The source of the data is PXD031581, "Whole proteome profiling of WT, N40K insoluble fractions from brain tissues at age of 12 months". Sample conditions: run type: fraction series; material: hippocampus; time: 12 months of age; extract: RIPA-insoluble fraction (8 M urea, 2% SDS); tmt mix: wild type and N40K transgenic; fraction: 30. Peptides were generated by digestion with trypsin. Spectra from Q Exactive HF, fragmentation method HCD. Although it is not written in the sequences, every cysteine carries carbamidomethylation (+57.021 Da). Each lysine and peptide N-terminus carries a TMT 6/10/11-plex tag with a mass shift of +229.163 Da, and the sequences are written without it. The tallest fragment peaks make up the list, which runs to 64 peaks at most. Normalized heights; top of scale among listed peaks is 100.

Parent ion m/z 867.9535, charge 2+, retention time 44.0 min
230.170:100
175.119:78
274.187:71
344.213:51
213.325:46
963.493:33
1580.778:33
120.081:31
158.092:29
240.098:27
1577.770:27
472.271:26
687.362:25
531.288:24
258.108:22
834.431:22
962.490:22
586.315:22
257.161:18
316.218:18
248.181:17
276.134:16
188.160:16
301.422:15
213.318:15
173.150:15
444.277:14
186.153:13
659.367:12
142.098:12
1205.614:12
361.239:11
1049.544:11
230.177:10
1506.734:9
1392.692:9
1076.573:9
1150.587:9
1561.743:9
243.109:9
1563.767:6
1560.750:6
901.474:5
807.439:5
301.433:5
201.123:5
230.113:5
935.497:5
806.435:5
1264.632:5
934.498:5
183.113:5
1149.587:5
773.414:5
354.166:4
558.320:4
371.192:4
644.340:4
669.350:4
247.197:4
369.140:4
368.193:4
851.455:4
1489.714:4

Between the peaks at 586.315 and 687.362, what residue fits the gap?
It works out to 101.047, which fits threonine (T) (residue mass 101.048).

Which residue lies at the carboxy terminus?
Arginine, R.

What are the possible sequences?
  NQNTFQLEQEVR | 0.99

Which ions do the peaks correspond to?
- intact tag, 230.170
- y1, 175.119
- y2, 274.187
- b1, 344.213
- F immonium, 120.081
- y1-NH3, 158.092
- internal EQ-H2O, 240.098
- b2, 472.271
- b4, 687.362
- y4, 531.288
- internal EQ, 258.108
- b5, 834.431
- b6, 962.490
- b3, 586.315
- y2-NH3, 257.161
- a1, 316.218
- internal FQ, 276.134
- a2, 444.277
- a4, 659.367
- internal QN, 243.109
- y7, 901.474
- internal EQ-CO, 230.113
- a6 isotope, 935.497
- a5, 806.435
- a6, 934.498
- y9, 1149.587
- y6, 773.414
- a3, 558.320
- internal QLE, 371.192
- b4-H2O, 669.350

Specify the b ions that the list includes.
b1, b2, b3, b4, b5 and b6.